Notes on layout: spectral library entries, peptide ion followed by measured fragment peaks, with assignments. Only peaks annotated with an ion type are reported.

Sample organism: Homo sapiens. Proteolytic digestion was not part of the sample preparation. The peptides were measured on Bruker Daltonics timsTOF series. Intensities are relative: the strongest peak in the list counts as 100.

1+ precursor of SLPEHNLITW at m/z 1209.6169
536.272, 6 a5
564.272, 15 b5
591.284, 19 PEHNL internal
678.314, 28 b6
704.366, 18 PEHNLI internal
763.402, 4 a7
783.410, 19 y6
791.398, 55 b7
876.486, 7 a8
886.459, 11 b8-H2O
904.484, 100 b8
987.514, 14 b9-H2O
991.494, 4 y8-H2O
1005.533, 40 b9
1009.504, 49 y8
1191.616, 10 prec-H2O
1192.592, 26 prec-NH3
Estimated confidence: 0.99

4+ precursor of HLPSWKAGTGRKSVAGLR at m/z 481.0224
251.146, 4 b2
416.260, 4 y4
593.313, 5 a5
602.353, 5 y6
621.304, 5 b5
730.452, 8 y7
1084.624, 10 y11-NH3
1101.640, 34 y11
1155.653, 16 y12-NH3
1172.673, 100 y12
1283.749, 5 y13-NH3
1300.768, 37 y13
1486.846, 14 y14
1573.878, 13 y15
1670.925, 20 y16
Estimated confidence: 0.99

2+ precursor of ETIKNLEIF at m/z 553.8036
279.164, 6 y2
357.173, 6 NLE internal
454.262, 9 b4-H2O
470.256, 5 NLEI internal
485.268, 21 KNLE internal
568.312, 32 b5-H2O
586.320, 24 b5
671.402, 9 a6
681.384, 30 b6-H2O
699.397, 36 b6
763.424, 7 y6
810.433, 53 b7-H2O
828.442, 100 b7
913.522, 7 a8
923.516, 13 b8-H2O
941.530, 14 b8
977.538, 7 y8
Estimated confidence: 0.99